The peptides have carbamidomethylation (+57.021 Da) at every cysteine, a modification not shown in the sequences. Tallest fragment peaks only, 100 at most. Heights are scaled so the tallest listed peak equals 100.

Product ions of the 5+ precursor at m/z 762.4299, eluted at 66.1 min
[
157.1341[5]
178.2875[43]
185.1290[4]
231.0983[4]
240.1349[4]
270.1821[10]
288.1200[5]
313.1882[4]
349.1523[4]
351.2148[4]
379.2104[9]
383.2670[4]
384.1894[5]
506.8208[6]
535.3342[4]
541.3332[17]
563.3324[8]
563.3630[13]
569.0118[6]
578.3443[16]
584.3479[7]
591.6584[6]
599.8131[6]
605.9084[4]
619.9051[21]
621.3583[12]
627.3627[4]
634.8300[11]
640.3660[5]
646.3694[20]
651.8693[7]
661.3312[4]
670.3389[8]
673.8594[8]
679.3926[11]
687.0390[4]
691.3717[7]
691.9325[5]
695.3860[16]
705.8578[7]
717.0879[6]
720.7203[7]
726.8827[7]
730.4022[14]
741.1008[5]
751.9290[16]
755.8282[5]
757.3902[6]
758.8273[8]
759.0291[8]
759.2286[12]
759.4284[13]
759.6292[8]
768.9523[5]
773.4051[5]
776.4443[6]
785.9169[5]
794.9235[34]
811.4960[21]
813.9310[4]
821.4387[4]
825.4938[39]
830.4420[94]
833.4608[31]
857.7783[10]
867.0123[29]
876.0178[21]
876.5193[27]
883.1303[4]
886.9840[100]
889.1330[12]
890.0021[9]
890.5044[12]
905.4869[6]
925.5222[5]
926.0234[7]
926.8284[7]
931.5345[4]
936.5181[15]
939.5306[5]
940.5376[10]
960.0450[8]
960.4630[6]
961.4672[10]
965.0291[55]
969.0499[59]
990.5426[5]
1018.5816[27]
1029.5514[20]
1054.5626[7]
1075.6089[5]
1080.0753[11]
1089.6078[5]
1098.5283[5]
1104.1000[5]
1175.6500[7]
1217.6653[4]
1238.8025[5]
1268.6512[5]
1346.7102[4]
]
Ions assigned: 776.4443 y6, 905.4869 y7, 1018.5816 y8, 1089.6078 y9, 1217.6653 y10, 1346.7102 y11, 673.8594 y11++, 730.4022 y12++, 794.9235 y13++, 830.4420 y14++, 886.9840 y15++, 591.6584 y15+++, 936.5181 y16++, 965.0291 y17++, 1029.5514 y18++, 1080.0753 y19++, 379.2104 b4, 506.8208 b10++, 563.3630 b11++, 1238.8025 b12, 619.9051 b12++, 691.9325 b14++, 768.9523 b16++, 825.4938 b17++, 876.0178 b18++, 584.3479 b18+++, 940.5376 b19++, 627.3627 b19+++, 969.0499 b20++, 646.3694 b20+++, 679.3926 b21+++, 717.0879 b22+++, 785.9169 y13-H2O++, 821.4387 y14-H2O++, 867.0123 b18-H2O++, 931.5345 b19-H2O++, 960.0450 b20-H2O++, 351.2148 a4, 758.8273 parent-H2O^5, 759.0291 parent-NH3^5, 157.1341 internal LA-CO, 185.1290 internal LA, 231.0983 internal TE, 270.1821 internal GVL, 288.1200 internal TEG, 313.1882 internal QAL, 383.2670 internal VLLG, 759.2286 parent-NH3^5 iso1, 759.4284 parent-NH3^5 iso2, 759.6292 parent-NH3^5 iso3, 876.5193 b18++ iso1
Candidate peptides:
1. GLAHPLKPVVLLGSN[Ammonia-loss]GLTEGVLAEIEQALEHHELIK - 70%
Precursor neutral mass: 3807.113 Da

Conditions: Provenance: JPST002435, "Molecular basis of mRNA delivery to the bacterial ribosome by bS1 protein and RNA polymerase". The sample material stems from Escherichia coli. Sample conditions: fraction: peptide SEC fraction 5. Proteins were proteolysed with trypsin. Mass spectrometer Orbitrap Fusion Lumos, fragmentation HCD.